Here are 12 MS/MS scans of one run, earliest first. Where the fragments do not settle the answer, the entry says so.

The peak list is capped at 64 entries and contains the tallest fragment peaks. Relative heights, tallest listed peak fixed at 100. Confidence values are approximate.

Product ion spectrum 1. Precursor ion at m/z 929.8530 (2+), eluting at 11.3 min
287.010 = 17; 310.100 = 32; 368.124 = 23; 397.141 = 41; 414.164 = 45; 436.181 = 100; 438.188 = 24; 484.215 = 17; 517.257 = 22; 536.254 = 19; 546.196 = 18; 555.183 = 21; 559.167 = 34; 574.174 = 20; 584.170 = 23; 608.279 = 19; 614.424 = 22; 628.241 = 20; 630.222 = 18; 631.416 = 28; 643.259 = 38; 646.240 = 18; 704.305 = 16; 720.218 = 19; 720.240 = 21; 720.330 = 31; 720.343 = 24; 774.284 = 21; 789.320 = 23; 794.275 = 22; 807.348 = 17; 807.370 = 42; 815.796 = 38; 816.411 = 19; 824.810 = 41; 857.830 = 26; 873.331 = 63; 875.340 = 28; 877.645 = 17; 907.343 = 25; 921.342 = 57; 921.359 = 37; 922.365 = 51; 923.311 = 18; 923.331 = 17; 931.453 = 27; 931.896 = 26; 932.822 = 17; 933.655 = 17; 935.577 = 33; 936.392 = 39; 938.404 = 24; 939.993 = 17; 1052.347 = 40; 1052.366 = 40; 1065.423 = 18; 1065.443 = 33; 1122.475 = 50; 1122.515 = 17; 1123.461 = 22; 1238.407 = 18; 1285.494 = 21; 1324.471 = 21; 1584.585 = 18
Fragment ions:
* 397.141 = b4-NH3
* 414.164 = b4
* 436.181 = y3
* 643.259 = y11^2
* 720.240 = b6-NH3
* 720.330 = y6
* 794.275 = b7
* 807.370 = y7
* 921.359 = prec-NH3^2
* 923.311 = b8
* 936.392 = y8
* 1052.366 = b9
* 1065.443 = y9
* 1122.475 = y10
* 1324.471 = b12
Matches:
  N(deam)PSNC(cam)YGEESNAVC(cam)EK (favoured, 65%)
  NPSN(deam)C(cam)YGEESNAVC(cam)EK (outside chance, 35%)
Too few site-determining ions to place the modification firmly.
Neutral mass: 1857.691 Da

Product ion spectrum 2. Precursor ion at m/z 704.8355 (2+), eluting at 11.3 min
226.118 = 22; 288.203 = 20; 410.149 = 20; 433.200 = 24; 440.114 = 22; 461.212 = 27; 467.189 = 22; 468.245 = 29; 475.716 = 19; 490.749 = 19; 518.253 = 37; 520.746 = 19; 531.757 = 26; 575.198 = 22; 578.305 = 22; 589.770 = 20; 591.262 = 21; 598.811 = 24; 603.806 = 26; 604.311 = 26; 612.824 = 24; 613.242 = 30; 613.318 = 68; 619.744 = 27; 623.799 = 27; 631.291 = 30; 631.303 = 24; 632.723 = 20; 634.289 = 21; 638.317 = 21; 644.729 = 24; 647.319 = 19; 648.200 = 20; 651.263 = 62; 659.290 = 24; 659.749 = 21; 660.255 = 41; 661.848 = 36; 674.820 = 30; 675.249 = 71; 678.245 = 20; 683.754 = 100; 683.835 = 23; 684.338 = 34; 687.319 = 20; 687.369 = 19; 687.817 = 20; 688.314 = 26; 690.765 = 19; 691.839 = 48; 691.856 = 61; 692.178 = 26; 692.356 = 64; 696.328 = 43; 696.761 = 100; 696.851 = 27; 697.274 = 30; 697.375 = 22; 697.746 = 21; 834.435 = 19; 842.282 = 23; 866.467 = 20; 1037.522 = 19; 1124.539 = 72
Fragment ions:
* 468.245 = y4
* 631.303 = y11^2
* 692.356 = y6-H2O
* 696.328 = prec-NH3^2
* 1037.522 = y9
* 1124.539 = y10
Matches:
  FHSQQALEYGTK (uncertain, 45%)
Neutral mass: 1407.656 Da

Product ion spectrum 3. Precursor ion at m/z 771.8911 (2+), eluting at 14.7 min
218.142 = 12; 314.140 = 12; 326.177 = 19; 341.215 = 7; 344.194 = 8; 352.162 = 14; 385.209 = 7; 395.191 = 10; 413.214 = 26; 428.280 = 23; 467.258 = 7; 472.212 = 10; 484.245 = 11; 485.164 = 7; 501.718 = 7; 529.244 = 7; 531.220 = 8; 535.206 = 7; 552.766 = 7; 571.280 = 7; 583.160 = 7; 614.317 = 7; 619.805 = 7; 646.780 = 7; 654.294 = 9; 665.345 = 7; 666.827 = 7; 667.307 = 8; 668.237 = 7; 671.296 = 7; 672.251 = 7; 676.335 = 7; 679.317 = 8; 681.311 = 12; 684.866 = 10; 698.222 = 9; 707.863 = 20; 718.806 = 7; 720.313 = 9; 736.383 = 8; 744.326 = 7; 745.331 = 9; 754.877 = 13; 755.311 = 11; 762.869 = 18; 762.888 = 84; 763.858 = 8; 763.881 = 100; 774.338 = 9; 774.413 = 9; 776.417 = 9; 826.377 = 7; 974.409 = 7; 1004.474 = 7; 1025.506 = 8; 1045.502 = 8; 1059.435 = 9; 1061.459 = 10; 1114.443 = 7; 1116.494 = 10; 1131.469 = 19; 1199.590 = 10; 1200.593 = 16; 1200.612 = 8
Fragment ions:
* 326.177 = b3-H2O
* 344.194 = b3
* 428.280 = y4
* 501.718 = b9^2
* 667.307 = b6-NH3
* 707.863 = y13^2
* 762.888 = prec-H2O^2
* 1199.590 = y11
Matches:
  QSKPQDASC(cam)LPALK (uncertain, 50%)
Neutral mass: 1541.768 Da

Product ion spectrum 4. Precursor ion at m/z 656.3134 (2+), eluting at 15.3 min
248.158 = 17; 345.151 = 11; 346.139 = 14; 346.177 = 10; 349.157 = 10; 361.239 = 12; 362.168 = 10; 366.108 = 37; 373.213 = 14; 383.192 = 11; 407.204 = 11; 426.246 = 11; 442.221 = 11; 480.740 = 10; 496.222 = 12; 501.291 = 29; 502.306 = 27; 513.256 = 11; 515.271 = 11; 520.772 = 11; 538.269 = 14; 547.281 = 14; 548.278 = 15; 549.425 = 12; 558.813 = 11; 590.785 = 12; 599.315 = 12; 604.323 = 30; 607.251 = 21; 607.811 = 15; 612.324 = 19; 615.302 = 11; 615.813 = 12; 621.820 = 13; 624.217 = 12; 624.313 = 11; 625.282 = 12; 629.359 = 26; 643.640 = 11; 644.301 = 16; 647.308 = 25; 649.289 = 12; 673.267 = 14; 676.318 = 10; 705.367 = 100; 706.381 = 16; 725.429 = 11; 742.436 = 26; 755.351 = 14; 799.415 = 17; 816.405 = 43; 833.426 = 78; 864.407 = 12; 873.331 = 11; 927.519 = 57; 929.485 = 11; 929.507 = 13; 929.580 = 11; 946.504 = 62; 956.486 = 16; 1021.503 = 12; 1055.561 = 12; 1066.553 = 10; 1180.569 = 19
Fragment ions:
* 248.158 = y2
* 361.239 = y3
* 366.108 = b3
* 515.271 = y9-CH4SO^2
* 538.269 = y9-H2O^2
* 547.281 = y9^2
* 590.785 = y10^2
* 604.323 = y5
* 607.251 = b5
* 624.313 = prec-CH4SO^2
* 644.301 = b6-CH4SO
* 647.308 = prec-H2O^2
* 705.367 = y6
* 816.405 = y7-NH3
* 833.426 = y7
* 929.485 = y8-NH3
* 946.504 = y8
* 1180.569 = y10
Matches:
  MSM(ox)LQTQDITK (secure, 98%)
Precursor mass error: -6.7 ppm; Cleavages seen: 8 of 10; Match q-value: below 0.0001; Neutral mass: 1310.612 Da; Residues whose order the peaks leave open: Q7-D8, T10-K11

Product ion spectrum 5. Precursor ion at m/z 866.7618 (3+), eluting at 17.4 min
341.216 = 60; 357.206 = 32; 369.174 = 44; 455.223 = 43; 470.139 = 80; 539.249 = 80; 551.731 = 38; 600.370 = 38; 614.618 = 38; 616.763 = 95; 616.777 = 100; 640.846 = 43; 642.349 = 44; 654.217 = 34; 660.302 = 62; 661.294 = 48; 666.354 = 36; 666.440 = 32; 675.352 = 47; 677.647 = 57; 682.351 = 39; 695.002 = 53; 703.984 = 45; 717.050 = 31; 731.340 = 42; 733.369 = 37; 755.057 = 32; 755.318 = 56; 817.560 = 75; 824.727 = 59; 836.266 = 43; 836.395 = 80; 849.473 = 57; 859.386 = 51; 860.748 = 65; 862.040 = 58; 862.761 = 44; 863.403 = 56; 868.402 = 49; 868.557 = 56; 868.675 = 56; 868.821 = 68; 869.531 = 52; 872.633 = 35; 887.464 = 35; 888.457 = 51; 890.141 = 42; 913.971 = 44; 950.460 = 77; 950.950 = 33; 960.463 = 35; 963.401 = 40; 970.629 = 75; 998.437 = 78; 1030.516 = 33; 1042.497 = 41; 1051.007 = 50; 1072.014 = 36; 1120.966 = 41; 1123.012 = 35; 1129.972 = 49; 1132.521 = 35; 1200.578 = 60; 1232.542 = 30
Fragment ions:
* 357.206 = GSIV internal
* 539.249 = y5
* 616.777 = y12^2
* 660.302 = y13^2
* 675.352 = b13-NH3^2
* 682.351 = b6
* 755.318 = y7
* 860.748 = prec-H2O^3
* 913.971 = b18-NH3^2
* 950.460 = y19-NH3^2
* 998.437 = y10
* 1030.516 = b20^2
* 1232.542 = y12
Matches:
  KESIHSIQGSIVSPHTAATN(deam)GGYSR (favoured, 65%)
Neutral mass: 2597.264 Da

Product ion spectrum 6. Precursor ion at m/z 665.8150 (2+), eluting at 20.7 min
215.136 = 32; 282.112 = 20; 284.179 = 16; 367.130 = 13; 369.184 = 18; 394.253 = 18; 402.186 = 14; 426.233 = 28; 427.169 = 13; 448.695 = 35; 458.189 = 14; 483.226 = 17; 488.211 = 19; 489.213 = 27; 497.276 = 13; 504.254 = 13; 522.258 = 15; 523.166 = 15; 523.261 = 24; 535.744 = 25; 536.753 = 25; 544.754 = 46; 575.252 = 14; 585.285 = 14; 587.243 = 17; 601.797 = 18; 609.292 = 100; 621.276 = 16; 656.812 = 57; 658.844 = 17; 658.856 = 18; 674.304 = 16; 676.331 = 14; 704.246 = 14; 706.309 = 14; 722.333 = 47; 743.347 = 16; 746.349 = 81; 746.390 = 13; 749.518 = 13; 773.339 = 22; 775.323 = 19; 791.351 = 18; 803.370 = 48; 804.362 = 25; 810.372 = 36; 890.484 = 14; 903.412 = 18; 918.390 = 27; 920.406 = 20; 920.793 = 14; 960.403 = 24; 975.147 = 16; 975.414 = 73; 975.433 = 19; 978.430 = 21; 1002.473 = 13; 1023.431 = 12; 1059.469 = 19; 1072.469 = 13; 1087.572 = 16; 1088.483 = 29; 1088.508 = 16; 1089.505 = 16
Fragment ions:
* 215.136 = a2
* 367.130 = GDGH internal
* 402.186 = y7^2
* 488.211 = y9^2
* 504.254 = y4-H2O
* 522.258 = y4
* 535.744 = y10-H2O^2
* 544.754 = y10^2
* 585.285 = b6
* 609.292 = y5
* 656.812 = prec-H2O^2
* 722.333 = b7
* 746.349 = y6
* 791.351 = b8-H2O
* 803.370 = y7
* 918.390 = y8
* 975.433 = y9
* 1059.469 = b10
* 1088.508 = y10
* 1089.505 = y10 M+1
Matches:
  ELLGDGHSYSPR (secure, 99%)
Precursor mass error: -11.9 ppm; Cleavages seen: 8 of 11; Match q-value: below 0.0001; Neutral mass: 1329.615 Da; Residues whose order the peaks leave open: E1-L2, Y9-S10, P11-R12

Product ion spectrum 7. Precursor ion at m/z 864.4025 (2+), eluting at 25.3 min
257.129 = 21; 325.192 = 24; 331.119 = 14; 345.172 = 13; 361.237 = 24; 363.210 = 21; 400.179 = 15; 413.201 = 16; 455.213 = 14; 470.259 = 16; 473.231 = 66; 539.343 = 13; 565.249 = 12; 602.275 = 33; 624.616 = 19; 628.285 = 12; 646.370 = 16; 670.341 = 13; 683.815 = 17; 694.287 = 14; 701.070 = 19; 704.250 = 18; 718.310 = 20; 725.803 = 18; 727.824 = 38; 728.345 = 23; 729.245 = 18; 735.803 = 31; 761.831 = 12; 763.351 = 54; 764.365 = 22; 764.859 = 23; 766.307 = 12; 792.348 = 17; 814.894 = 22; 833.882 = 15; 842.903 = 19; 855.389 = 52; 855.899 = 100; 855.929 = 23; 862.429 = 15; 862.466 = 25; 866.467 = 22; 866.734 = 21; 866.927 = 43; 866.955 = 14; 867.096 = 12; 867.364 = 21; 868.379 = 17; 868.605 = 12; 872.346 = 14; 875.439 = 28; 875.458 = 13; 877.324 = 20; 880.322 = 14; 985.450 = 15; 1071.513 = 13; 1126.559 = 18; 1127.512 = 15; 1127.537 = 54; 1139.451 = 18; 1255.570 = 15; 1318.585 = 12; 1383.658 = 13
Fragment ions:
* 345.172 = b4
* 361.237 = y3
* 400.179 = AAQE internal
* 455.213 = b5-H2O
* 473.231 = b5
* 602.275 = b6
* 628.285 = y12^2
* 646.370 = y6
* 683.815 = y13-NH3^2
* 725.803 = b15-H2O^2
* 763.351 = y15^2
* 855.389 = prec-H2O^2
* 855.899 = prec-NH3^2
* 875.439 = y8
* 1126.559 = y11
* 1139.451 = b12
* 1255.570 = y12
* 1383.658 = y13
Matches:
  TTAAQEGGHNDGVETIK (favoured, 65%)
Neutral mass: 1726.790 Da

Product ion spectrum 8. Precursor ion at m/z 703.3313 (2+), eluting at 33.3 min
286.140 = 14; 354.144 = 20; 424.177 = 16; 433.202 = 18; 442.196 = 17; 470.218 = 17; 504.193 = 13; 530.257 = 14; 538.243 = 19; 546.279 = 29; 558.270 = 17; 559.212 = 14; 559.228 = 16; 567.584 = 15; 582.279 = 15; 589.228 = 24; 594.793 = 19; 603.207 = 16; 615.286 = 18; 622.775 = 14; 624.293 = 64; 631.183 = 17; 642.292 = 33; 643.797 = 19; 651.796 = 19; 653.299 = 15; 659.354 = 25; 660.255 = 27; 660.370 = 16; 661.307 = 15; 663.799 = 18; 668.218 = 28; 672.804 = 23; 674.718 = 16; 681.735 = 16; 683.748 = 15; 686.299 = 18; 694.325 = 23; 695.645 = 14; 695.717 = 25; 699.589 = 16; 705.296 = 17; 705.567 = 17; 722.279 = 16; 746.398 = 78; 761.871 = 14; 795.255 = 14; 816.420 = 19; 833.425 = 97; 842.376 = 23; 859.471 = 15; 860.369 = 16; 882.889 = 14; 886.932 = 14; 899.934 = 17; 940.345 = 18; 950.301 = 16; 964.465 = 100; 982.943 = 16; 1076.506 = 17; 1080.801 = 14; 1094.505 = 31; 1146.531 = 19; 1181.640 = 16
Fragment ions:
* 424.177 = b5-H2O
* 433.202 = y3
* 442.196 = b5
* 538.243 = y9^2
* 546.279 = y4
* 615.286 = y11-H2O^2
* 624.293 = y11^2
* 643.797 = y12-H2O^2
* 659.354 = y5
* 660.255 = b7
* 694.325 = prec-H2O^2
* 746.398 = y6
* 833.425 = y7
* 842.376 = b9-H2O
* 860.369 = b9
* 964.465 = y8
* 1146.531 = y10
Matches:
  TGTAE(-h2o)MSSILEER (favoured, 70%)
  TGT(-h2o)AEMSSILEER (outside chance, 10%)
  T(-h2o)GTAEMSSILEER (outside chance, 5%)
Too few site-determining ions to place the modification firmly.
Neutral mass: 1404.648 Da

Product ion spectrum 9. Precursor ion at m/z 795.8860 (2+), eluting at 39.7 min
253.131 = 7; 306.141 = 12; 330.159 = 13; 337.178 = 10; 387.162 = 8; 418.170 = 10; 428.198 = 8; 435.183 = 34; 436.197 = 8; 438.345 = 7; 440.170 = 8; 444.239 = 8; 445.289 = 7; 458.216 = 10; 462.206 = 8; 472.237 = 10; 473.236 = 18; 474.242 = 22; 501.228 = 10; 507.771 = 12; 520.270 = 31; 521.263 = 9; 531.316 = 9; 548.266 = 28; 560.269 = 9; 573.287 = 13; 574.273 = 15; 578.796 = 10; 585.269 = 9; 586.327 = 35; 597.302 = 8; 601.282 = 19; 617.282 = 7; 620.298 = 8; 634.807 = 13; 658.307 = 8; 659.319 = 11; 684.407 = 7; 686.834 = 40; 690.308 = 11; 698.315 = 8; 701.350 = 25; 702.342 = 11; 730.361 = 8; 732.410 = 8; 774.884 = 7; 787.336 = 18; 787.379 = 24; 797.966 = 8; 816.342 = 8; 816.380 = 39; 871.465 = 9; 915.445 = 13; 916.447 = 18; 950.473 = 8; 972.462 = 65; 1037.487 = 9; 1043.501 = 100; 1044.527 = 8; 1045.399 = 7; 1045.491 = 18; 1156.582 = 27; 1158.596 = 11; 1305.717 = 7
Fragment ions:
* 306.141 = b3
* 435.183 = b4
* 473.236 = y5
* 520.270 = a5
* 548.266 = b5
* 578.796 = y12^2
* 586.327 = y6
* 634.807 = y13-NH3^2
* 658.307 = b7-H2O
* 686.834 = y14^2
* 701.350 = y7
* 787.379 = prec-NH3^2
* 816.380 = y8
* 915.445 = y9
* 972.462 = y10
* 1043.501 = y11
* 1156.582 = y12
Matches:
  FASEIAGVDDLGTT(-h2o)GR (uncertain, 45%)
  FASEIAGVDDLGT(-h2o)TGR (uncertain, 40%)
Too few site-determining ions to place the modification firmly.
Neutral mass: 1589.757 Da

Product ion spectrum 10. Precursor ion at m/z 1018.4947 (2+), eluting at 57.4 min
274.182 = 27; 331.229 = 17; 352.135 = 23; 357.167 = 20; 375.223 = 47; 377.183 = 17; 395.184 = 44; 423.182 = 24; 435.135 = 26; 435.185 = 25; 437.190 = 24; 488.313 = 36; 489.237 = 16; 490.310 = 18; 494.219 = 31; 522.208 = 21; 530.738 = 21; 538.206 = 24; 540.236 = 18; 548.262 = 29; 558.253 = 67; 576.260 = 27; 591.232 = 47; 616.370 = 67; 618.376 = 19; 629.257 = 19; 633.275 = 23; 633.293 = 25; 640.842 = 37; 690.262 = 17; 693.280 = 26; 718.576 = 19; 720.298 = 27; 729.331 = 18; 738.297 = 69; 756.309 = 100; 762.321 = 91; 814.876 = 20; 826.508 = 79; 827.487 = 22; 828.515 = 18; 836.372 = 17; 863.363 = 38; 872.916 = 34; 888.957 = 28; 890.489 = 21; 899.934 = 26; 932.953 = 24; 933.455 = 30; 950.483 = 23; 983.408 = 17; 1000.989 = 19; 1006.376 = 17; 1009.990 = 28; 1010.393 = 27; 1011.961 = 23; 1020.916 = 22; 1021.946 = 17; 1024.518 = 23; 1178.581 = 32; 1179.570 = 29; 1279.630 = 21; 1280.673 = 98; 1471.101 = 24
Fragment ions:
* 274.182 = y2
* 375.223 = y3
* 435.185 = b4
* 488.313 = y4
* 494.219 = a5
* 522.208 = b5
* 591.232 = b6-H2O
* 616.370 = y5
* 640.842 = y11^2
* 738.297 = b7-H2O
* 756.309 = b7
* 826.508 = y7
* 1009.990 = prec-NH3^2
* 1280.673 = y11
Matches:
  ATDFSSFPENNPIQITVR (probable, 90%)
Precursor mass error: -12.9 ppm; Cleavages seen: 8 of 17; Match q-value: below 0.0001; Neutral mass: 2034.975 Da; Residues whose order the peaks leave open: A1-F4, S6-F7, P8-N11, P12-I13, V17-R18

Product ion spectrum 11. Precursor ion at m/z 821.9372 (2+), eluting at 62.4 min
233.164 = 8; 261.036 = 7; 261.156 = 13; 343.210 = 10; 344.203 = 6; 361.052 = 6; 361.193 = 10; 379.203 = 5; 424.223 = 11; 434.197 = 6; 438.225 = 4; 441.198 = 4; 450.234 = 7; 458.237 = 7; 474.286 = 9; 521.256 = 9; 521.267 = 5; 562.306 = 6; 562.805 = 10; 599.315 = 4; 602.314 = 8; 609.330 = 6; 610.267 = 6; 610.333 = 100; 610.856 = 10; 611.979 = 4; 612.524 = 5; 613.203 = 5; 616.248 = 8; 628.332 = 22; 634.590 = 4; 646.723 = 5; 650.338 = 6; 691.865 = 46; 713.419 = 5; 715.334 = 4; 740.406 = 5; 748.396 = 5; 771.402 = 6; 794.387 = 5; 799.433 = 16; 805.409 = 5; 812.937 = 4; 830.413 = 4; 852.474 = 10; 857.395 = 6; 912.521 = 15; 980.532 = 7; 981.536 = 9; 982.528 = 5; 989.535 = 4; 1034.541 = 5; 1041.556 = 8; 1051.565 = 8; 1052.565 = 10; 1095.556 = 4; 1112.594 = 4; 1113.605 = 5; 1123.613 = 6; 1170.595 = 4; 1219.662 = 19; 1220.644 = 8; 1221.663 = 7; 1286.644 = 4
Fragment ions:
* 233.164 = a2
* 261.156 = b2
* 361.193 = y2
* 379.203 = LQH internal
* 424.223 = b3
* 474.286 = y3
* 521.267 = b4
* 609.330 = PAAQLQ internal
* 610.333 = y10^2
* 691.865 = y11^2
* 748.396 = y12^2
* 812.937 = prec-H2O^2
* 852.474 = y6
* 980.532 = y7
* 1034.541 = y8-NH3
* 1051.565 = y8
* 1219.662 = y10
Matches:
  FLYPAAQLQHLWR (secure, 99%)
Precursor mass error: -11.0 ppm; Cleavages seen: 9 of 12; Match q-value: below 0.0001; Neutral mass: 1641.860 Da; Residues whose order the peaks leave open: L8-H10, W12-R13

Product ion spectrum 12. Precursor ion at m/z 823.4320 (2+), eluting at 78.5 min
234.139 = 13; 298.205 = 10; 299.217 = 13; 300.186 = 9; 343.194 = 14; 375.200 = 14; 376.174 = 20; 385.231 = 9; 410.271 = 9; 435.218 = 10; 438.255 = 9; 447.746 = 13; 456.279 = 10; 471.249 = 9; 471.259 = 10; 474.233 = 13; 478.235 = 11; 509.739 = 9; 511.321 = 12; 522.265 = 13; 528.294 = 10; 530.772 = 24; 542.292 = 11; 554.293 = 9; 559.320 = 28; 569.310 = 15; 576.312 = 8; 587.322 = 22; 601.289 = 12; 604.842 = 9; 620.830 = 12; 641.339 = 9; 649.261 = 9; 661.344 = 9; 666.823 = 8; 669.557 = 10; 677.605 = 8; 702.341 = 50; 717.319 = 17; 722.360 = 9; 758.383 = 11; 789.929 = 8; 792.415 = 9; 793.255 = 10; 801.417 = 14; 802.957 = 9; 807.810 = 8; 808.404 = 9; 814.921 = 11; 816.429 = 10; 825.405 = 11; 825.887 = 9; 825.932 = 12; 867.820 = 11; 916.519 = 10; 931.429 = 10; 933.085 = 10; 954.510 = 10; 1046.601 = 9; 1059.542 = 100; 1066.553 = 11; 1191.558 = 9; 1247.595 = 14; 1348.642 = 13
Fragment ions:
* 234.139 = y2
* 298.205 = b3
* 343.194 = ALTG internal
* 456.279 = b5
* 559.320 = a6
* 569.310 = b6-H2O
* 587.322 = b6
* 601.289 = y5
* 702.341 = y6
* 722.360 = y13-H2O^2
* 758.383 = y14-NH3^2
* 814.921 = prec-NH3^2
* 1059.542 = y9
* 1247.595 = y11
* 1348.642 = y12
Matches:
  LALTGMPFLTGFYSK (probable, 90%)
Precursor mass error: -5.5 ppm; Cleavages seen: 7 of 14; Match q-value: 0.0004; Neutral mass: 1644.849 Da; Residues whose order the peaks leave open: L1-L3, P7-L9, G11-Y13, S14-K15

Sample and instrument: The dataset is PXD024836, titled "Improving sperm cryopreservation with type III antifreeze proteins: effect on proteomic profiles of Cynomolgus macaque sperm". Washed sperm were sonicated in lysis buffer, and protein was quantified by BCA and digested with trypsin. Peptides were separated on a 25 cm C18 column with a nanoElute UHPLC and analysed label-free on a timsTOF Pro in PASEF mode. The digesting enzyme was trypsin. Mass spectrometer: timsTOF Pro.